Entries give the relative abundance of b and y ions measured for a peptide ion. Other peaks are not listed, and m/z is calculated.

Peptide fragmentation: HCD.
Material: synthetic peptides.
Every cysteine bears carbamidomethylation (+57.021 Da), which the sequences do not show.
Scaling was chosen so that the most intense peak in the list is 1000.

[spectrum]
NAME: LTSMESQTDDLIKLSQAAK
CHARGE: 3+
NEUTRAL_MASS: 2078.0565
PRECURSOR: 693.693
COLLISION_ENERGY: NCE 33
MZ 147.113 INT 191 <y1>
MZ 215.139 INT 515 <b2>
MZ 218.150 INT 177 <y2>
MZ 289.187 INT 177 <y3>
MZ 302.171 INT 59 <b3>
MZ 417.246 INT 59 <y4>
MZ 486.316 INT 44 <y9++>
MZ 504.278 INT 382 <y5>
MZ 601.343 INT 44 <y11++>
MZ 617.362 INT 382 <y6>
MZ 651.867 INT 250 <y12++>
MZ 715.896 INT 147 <y13++>
MZ 745.457 INT 588 <y7>
MZ 759.412 INT 1000 <y14++>
MZ 823.933 INT 706 <y15++>
MZ 858.541 INT 309 <y8>
MZ 889.454 INT 338 <y16++>
MZ 932.970 INT 721 <y17++>
MZ 971.625 INT 177 <y9>
MZ 983.494 INT 250 <y18++>
MZ 1086.652 INT 162 <y10>
MZ 1201.679 INT 265 <y11>
MZ 1302.726 INT 338 <y12>
MZ 1430.785 INT 59 <y13>
MZ 1517.817 INT 44 <y14>

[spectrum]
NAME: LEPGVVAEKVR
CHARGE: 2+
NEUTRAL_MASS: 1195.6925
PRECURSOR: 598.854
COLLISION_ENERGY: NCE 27
MZ 243.134 INT 60 <b2>
MZ 429.264 INT 10 <y8++>
MZ 477.790 INT 1000 <y9++>
MZ 531.325 INT 10 <y4>
MZ 542.311 INT 10 <y10++>
MZ 602.362 INT 50 <y5>
MZ 701.430 INT 70 <y6>
MZ 800.499 INT 10 <y7>
MZ 857.520 INT 30 <y8>
MZ 954.573 INT 160 <y9>

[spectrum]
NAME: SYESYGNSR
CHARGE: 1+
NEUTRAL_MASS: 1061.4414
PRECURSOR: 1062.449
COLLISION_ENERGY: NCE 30
MZ 175.119 INT 460 <y1>
MZ 251.103 INT 290 <b2>
MZ 262.151 INT 170 <y2>
MZ 380.145 INT 220 <b3>
MZ 467.177 INT 190 <b4>
MZ 596.279 INT 150 <y5>
MZ 683.311 INT 1000 <y6>

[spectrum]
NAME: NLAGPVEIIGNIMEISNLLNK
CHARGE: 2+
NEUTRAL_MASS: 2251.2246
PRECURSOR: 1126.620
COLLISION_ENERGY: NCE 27
MZ 147.113 INT 80 <y1>
MZ 228.134 INT 360 <b2>
MZ 261.156 INT 260 <y2>
MZ 299.171 INT 210 <b3>
MZ 356.193 INT 120 <b4>
MZ 374.240 INT 200 <y3>
MZ 487.324 INT 90 <y4>
MZ 552.314 INT 140 <b6>
MZ 601.367 INT 130 <y5>
MZ 681.357 INT 130 <b7>
MZ 688.399 INT 510 <y6>
MZ 786.445 INT 20 <y14++>
MZ 794.441 INT 250 <b8>
MZ 801.483 INT 190 <y7>
MZ 907.525 INT 140 <b9>
MZ 930.525 INT 230 <y8>
MZ 949.027 INT 180 <y17++>
MZ 964.546 INT 70 <b10>
MZ 977.538 INT 160 <y18++>
MZ 1013.056 INT 110 <y19++>
MZ 1061.566 INT 480 <y9>
MZ 1078.589 INT 40 <b11>
MZ 1174.650 INT 190 <y10>
MZ 1191.673 INT 110 <b12>
MZ 1288.693 INT 200 <y11>
MZ 1322.714 INT 30 <b13>
MZ 1345.714 INT 1000 <y12>
MZ 1451.756 INT 30 <b14>
MZ 1458.798 INT 690 <y13>
MZ 1564.840 INT 30 <b15>
MZ 1571.883 INT 320 <y14>
MZ 1700.925 INT 230 <y15>
MZ 1897.046 INT 80 <y17>
MZ 1954.068 INT 130 <y18>

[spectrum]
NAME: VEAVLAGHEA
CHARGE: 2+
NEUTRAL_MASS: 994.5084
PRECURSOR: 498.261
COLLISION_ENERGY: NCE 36
MZ 219.098 INT 20 <y2>
MZ 229.118 INT 1000 <b2>
MZ 300.155 INT 550 <b3>
MZ 356.156 INT 350 <y3>
MZ 399.224 INT 30 <b4>
MZ 413.178 INT 350 <y4>
MZ 484.215 INT 340 <y5>
MZ 597.299 INT 360 <y6>
MZ 696.367 INT 120 <y7>
MZ 767.405 INT 210 <y8>
MZ 896.447 INT 60 <y9>

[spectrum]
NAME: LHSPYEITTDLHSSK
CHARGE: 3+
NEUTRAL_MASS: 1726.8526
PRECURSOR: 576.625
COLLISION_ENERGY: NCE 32
MZ 147.113 INT 80 <y1>
MZ 251.150 INT 830 <b2>
MZ 286.164 INT 120 <y5++>
MZ 321.177 INT 240 <y3>
MZ 338.182 INT 390 <b3>
MZ 343.677 INT 40 <y6++>
MZ 364.174 INT 80 <b6++>
MZ 394.201 INT 160 <y7++>
MZ 444.725 INT 210 <y8++>
MZ 458.236 INT 250 <y4>
MZ 471.240 INT 60 <b8++>
MZ 501.267 INT 60 <y9++>
MZ 571.320 INT 220 <y5>
MZ 598.298 INT 210 <b5>
MZ 686.347 INT 350 <y6>
MZ 695.846 INT 110 <y12++>
MZ 727.341 INT 770 <b6>
MZ 739.362 INT 160 <y13++>
MZ 787.394 INT 590 <y7>
MZ 807.892 INT 40 <y14++>
MZ 840.425 INT 180 <b7>
MZ 888.442 INT 1000 <y8>
MZ 1001.526 INT 220 <y9>
MZ 1130.569 INT 110 <y10>
MZ 1157.547 INT 50 <b10>
MZ 1293.632 INT 70 <y11>

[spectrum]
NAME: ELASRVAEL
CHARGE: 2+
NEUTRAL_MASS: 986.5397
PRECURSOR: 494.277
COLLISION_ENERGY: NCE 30
MZ 132.102 INT 390 <y1>
MZ 243.134 INT 550 <b2>
MZ 261.145 INT 80 <y2>
MZ 314.171 INT 30 <b3>
MZ 332.182 INT 30 <y3>
MZ 364.208 INT 30 <b7++>
MZ 557.304 INT 30 <b5>
MZ 587.351 INT 80 <y5>
MZ 656.373 INT 100 <b6>
MZ 674.383 INT 330 <y6>
MZ 727.410 INT 170 <b7>
MZ 745.420 INT 1000 <y7>
MZ 856.452 INT 170 <b8>
MZ 858.504 INT 30 <y8>

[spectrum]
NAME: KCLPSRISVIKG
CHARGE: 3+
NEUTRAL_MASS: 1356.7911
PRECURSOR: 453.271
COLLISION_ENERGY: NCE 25
MZ 204.134 INT 253 <y2>
MZ 289.133 INT 48 <b2>
MZ 317.218 INT 24 <y3>
MZ 371.705 INT 24 <b6++>
MZ 402.217 INT 24 <b3>
MZ 471.763 INT 36 <b8++>
MZ 478.798 INT 205 <y9++>
MZ 521.297 INT 494 <b9++>
MZ 535.340 INT 265 <y10++>
MZ 577.839 INT 1000 <b10++>
MZ 615.355 INT 783 <y11++>
MZ 956.589 INT 60 <y9>
MZ 1041.587 INT 96 <b9>